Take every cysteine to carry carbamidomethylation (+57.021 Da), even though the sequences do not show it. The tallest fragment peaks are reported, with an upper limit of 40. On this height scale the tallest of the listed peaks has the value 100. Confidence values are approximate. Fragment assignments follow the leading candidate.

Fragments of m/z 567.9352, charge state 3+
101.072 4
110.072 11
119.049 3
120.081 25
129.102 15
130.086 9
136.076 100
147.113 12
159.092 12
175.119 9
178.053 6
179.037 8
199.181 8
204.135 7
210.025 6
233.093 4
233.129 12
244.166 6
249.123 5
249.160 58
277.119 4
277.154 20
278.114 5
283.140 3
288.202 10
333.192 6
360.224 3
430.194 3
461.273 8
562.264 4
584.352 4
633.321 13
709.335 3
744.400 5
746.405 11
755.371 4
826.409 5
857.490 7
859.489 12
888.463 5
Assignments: 147.11 = y1+ +K | 333.19 = y2+ +W | 755.37 = y6+ | 826.41 = y7+ +A | 277.15 = b2+ +YL | 129.10 = y1-H2O+ | 130.09 = y1-NH3+ | 249.16 = a2+ | 562.26 = parent-NH3+++ | 110.07 = Imm-H | 136.08 = Imm-Y | 159.09 = Imm-W
Candidate sequences: {"YLPYN(+0.98)SHAASYTWK": "good"}
Calculated monoisotopic mass: 1700.7835 Da; Intensity explained: 56%; Backbone bonds with an ion: 5 of 13; From protein: Cytochrome b5 domain-containing protein 1 (CYB5D1, Q6P9G0); Location: 166-179; Species: Homo sapiens; Precursor neutral mass: 1700.784 Da; Order taken from the database: Y1-L2, P3-H7, A9-T12

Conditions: The sample was sourced from Homo sapiens. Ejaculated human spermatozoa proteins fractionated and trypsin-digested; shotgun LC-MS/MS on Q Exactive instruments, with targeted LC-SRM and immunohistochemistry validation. Sample details: material: ejaculated spermatozoa. The proteins underwent trypsin digestion. Peptide fragmentation: HCD.